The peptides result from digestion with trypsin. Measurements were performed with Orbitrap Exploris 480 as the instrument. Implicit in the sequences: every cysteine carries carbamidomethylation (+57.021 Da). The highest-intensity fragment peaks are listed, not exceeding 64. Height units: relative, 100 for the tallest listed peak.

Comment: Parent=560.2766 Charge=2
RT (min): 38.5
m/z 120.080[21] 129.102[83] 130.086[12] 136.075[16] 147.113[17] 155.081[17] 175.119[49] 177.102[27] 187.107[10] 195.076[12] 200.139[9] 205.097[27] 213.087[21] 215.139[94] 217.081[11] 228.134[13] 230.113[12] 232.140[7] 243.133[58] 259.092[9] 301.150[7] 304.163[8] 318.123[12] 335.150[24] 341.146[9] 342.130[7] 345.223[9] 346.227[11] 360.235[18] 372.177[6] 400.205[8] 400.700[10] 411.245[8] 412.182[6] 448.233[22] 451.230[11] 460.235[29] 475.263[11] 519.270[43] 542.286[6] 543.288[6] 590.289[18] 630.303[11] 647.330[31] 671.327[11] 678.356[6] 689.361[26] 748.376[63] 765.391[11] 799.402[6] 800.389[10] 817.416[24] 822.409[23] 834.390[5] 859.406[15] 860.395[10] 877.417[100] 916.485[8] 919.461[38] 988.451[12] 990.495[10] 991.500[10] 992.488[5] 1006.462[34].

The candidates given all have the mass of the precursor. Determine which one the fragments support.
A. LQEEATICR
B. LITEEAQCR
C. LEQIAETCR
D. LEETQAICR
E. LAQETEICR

D = LEETQAICR. The matched b and y ions number 4 for A, 3 for B, 5 for C, 10 for D and 4 for E.

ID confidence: 0.99
Fragment annotation:
175.119 y(1)
215.139 a(2)
230.113 internal TQ
243.133 b(2)
259.092 internal EE
301.150 internal TQA
318.123 y(2)-NH3
335.150 y(2)
372.177 b(3)
448.233 y(3)
519.270 y(4)
630.303 y(5)-NH3
647.330 y(5)
748.376 y(6)
859.406 y(7)-H2O
860.395 y(7)-NH3
877.417 y(7)
988.451 y(8)-H2O
1006.462 y(8)